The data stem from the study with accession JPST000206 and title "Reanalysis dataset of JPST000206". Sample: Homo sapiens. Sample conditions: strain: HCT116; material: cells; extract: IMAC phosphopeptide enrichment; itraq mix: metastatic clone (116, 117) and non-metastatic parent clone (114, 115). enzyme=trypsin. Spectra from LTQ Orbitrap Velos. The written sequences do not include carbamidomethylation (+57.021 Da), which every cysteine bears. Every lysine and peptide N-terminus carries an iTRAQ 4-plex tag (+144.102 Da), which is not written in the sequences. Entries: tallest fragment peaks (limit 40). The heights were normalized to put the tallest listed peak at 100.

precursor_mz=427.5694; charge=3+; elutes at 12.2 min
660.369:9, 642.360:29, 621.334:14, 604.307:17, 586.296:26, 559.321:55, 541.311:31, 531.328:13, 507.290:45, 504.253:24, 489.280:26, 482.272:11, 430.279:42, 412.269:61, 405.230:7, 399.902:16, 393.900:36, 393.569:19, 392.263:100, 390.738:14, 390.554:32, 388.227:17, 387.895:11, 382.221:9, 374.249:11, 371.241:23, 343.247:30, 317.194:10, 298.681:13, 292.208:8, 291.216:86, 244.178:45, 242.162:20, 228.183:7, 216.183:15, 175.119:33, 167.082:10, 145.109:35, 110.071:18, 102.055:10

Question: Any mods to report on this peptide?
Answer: No, there is none to report.

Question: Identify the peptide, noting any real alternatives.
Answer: VVSETNDTK
Certainty: secure, 99%

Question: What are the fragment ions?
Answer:
291.216: y1
392.263: y2
507.290: y3
621.334: y4
244.178: b1
343.247: b2
430.279: b3
559.321: b4
660.369: b5
374.249: y2-H2O
489.280: y3-H2O
604.307: y4-NH3
412.269: b3-H2O
541.311: b4-H2O
642.360: b5-H2O
216.183: a1
531.328: a4
102.055: imm. E
145.109: tag ion

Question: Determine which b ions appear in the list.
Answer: b1, b2, b3, b4 and b5.

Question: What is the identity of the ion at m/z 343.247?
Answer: The peak at m/z 343.247 is assigned to b2, which represents the first 2 residues (VV), charge 1+.